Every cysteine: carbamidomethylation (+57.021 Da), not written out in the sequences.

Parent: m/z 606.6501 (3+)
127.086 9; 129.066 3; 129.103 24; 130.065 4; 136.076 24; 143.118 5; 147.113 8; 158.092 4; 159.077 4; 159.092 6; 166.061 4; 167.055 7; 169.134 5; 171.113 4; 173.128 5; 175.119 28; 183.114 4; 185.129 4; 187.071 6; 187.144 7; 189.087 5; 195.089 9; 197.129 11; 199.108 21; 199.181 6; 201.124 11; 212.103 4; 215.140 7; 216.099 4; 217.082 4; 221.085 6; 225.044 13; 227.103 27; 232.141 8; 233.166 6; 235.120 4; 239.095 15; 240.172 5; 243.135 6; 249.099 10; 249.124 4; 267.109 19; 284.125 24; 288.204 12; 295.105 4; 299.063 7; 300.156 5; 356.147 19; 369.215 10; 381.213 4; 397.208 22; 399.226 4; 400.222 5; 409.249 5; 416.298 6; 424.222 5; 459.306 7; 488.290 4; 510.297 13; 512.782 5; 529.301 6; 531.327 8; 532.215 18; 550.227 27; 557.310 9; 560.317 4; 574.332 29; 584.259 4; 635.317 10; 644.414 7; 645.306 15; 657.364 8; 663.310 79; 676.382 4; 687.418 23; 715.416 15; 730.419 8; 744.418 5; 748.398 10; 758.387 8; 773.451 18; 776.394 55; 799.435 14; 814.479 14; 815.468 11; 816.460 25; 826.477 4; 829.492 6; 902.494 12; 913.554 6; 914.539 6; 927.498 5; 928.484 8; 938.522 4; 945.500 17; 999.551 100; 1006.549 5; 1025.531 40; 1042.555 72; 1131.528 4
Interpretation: EHPADILPEELDK[+43.0058]LR - 0.90
Modified residues: carbamylation on K13
Formula: C79H128N22O27
Monoisotopic mass: 1816.9319 Da
Backbone bonds with an ion: 11 of 14
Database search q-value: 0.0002
Measured neutral mass: 1816.928 Da
Order taken from the database: E1-H2, P3-D5
Fragment assignments: 158.092 is y1-17 | 159.077 is internal-AD-28 | 175.119 is y1 | 187.071 is internal-AD | 199.108 is internal-PE-28 | 215.140 is internal-EL-28 | 227.103 is internal-PE | 235.120 is internal-HP | 243.135 is internal-EL | 249.099 is b2-18 | 267.109 is b2 | 284.125 is internal-PAD | 288.204 is y2 | 300.156 is internal-ADI | 356.147 is internal-PEE | 397.208 is internal-PADI | 400.222 is y6-17^2+ | 459.306 is y3 | 510.297 is internal-PADIL | 532.215 is b5-18 | 550.227 is b5 | 557.310 is y4-17 | 574.332 is y4 | 584.259 is internal-PEELD | 635.317 is a6 | 645.306 is b6-18 | 663.310 is b6 | 687.418 is y5 | 748.398 is a7 | 758.387 is b7-18 | 776.394 is b7 | 799.435 is y6-17 | 816.460 is y6 | 927.498 is y7-18 | 945.500 is y7 | 1025.531 is y8-17 | 1042.555 is y8 | 1131.528 is b10

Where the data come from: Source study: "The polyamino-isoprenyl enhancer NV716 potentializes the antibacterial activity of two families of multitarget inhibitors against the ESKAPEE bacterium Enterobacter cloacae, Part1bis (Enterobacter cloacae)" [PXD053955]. Organism(s): Enterobacter cloacae. Enzyme used for proteolysis: trypsin. Mass spectrometer used: Q Exactive Plus. Fragments with a clear isotope pattern were recalculated as singly charged ions.